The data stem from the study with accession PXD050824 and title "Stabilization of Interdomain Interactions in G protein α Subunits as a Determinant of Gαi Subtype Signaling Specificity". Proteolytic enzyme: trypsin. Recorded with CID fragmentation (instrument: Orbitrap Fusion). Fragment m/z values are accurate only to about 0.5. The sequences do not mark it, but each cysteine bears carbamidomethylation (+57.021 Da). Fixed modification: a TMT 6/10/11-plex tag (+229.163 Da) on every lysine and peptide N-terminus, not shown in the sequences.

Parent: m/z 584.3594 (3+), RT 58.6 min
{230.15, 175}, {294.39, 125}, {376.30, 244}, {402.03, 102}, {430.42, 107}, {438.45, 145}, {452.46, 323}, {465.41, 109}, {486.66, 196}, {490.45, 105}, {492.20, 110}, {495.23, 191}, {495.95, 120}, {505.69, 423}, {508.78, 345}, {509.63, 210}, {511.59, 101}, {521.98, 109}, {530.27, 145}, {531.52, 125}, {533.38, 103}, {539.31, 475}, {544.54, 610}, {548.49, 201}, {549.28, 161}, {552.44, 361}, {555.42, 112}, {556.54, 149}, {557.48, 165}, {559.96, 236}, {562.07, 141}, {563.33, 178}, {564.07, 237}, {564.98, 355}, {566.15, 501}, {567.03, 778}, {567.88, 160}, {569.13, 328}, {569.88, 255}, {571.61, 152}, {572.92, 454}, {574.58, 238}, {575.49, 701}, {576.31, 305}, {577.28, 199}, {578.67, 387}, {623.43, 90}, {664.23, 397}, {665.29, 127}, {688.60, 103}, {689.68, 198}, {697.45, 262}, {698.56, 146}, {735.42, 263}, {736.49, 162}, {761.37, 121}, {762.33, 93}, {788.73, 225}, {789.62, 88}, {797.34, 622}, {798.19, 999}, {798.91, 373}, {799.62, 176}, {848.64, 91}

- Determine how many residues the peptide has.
  Number of residues: 10.

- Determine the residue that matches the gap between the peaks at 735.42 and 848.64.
  The match is leucine or isoleucine (L/I): gap 113.22, residue mass 113.08.

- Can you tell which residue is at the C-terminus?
  Lysine, symbol K.

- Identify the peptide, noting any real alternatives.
  KQSTLASSNK
Confidence: firm

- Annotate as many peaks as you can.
    294.39 b1(2+)
  376.30 y1
  402.03 b3(2+)
  452.46 b4(2+)
  490.45 y2
  508.78 b5(2+)
  544.54 b6(2+)
  578.67 precursor-18(3+)
  664.23 y4
  665.29 y4+i
  688.60 b9(2+)
  697.45 b2-18
  698.56 b2-18+i
  735.42 y5
  736.49 y5+i
  848.64 y6